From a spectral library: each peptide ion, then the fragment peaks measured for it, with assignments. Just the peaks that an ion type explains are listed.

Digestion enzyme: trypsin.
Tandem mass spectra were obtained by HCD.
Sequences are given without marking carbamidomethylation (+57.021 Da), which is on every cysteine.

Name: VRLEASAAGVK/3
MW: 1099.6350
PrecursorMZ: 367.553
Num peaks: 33
84.045 18 imm(E-H2O)
84.081 56 imm(K-NH3)
86.097 100 imm(L/I)
101.071 4 int(AG-CO)
102.055 15 imm(E)
112.087 4 imm(R-NH3)
115.087 6 int(AA-CO)
120.081 15 b2-NH3^2+
129.066 3 int(AG)
129.102 53 y1-H2O
130.086 31 y1-NH3
131.081 10 int(AS-CO)
143.081 4 int(AA)
147.113 39 y1
152.107 3 y3^2+
159.076 7 int(AS)
200.102 6 int(AAG)
239.150 18 b2-NH3
246.180 5 y2
256.176 9 b2
258.145 6 y6-NH3^2+
287.134 3 int(SAAG)
303.202 10 y3
369.259 4 b3
374.239 17 y4
445.277 7 y5
470.310 10 a4
498.303 17 b4
532.307 4 y6
541.345 4 a5
569.345 6 b5
638.361 8 b6-H2O
656.367 3 b6
Estimated probability: 99%

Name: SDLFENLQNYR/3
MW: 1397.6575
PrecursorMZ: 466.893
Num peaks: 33
101.071 10 imm(Q)
102.055 22 imm(E)
112.087 5 imm(R-NH3)
120.081 100 imm(F)
136.075 25 imm(Y)
158.092 12 y1-NH3
175.071 17 a2
175.119 46 y1
200.139 8 int(NL-CO)
203.066 19 b2
226.081 9 int(EN-H2O)
228.133 5 int(NL)
233.164 16 int(LF-CO)
244.091 4 int(EN)
249.123 13 int(FE-CO)
250.118 8 int(NY-CO)
261.159 8 int(LF)
277.118 18 int(FE)
278.115 4 int(NY)
288.157 4 a3
316.150 24 b3
321.155 9 y2-NH3
338.181 15 y2
391.160 5 int(FEN)
435.195 12 y3-NH3
452.224 39 y3
562.270 7 y4-H2O
563.257 22 y4-NH3
580.283 34 y4
693.368 8 y5
807.409 6 y6
919.423 4 y7-NH3
936.448 4 y7
Estimated probability: 99%

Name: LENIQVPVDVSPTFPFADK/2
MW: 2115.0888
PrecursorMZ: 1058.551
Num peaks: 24
147.112 12 y1
215.138 28 a2
225.124 13 b2-H2O
243.134 63 b2
296.197 12 int(VPV)
312.155 46 int(PVD)
333.179 15 y3
339.167 20 b3-H2O
341.219 10 int(IQV)
356.191 30 int(NIQ)
357.176 100 b3
411.224 22 int(VPVD)
431.193 25 int(PFAD)
442.266 13 a4
470.259 30 b4
480.243 13 y4
498.258 21 int(PVDVS)
577.296 81 y5
680.362 10 b6-NH3
724.366 17 y6
922.465 37 y8
1009.504 14 y9
1419.713 25 y13
1420.728 33 y13 iso1
Estimated probability: 99%

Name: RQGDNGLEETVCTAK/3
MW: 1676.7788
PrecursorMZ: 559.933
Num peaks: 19
129.102 88 y1-H2O
130.086 34 y1-NH3
133.044 13 imm(C(cam))
147.113 55 y1
201.123 13 y2-NH3
218.150 19 y2
301.187 26 y3-H2O
314.644 13 b6^2+
319.198 23 y3
457.215 32 b4
479.228 44 y4
571.254 14 b5
578.295 17 y5
600.286 34 b11^2+
628.280 100 b6
679.343 16 y6
713.369 29 a7
741.363 22 b7
808.384 12 y7
Estimated probability: 99%

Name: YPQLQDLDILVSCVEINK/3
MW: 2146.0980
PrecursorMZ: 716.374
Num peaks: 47
169.097 8 int(VS-H2O)
185.164 28 int(LV-CO)
187.107 8 int(VS)
201.123 24 int(DL-CO)
213.159 16 int(LV)
216.099 7 int(QD-CO)
226.118 64 int(PQ)
228.134 8 int(IN)
229.118 36 int(DL)
232.111 19 int(CV-CO)
233.130 8 a2
242.149 11 int(QL)
243.144 8 y2-H2O
244.092 10 int(QD)
244.129 19 y2-NH3
248.069 43 int(SC)
260.106 16 int(CV)
261.124 7 b2
261.155 66 y2
329.127 14 int(VSC-H2O)
339.202 26 int(PQL)
342.201 10 int(LDI)
344.145 11 int(DLD)
347.137 35 int(VSC)
356.229 7 y3-H2O
357.176 11 int(LQD)
374.239 34 y3
389.148 20 int(CVE)
389.185 14 b3
467.263 25 int(PQLQ)
472.200 9 int(QDLD)
474.273 7 a4
476.180 40 int(SCVE)
502.269 19 b4
503.281 31 y4
582.287 24 int(PQLQD)
602.350 20 y5
630.322 18 b5
745.350 33 b6
762.380 16 y6
849.412 53 y7
858.434 9 b7
948.480 27 y8
973.460 100 b8
1058.547 8 a9
1061.566 8 y9
1086.546 23 b9
Estimated probability: 99%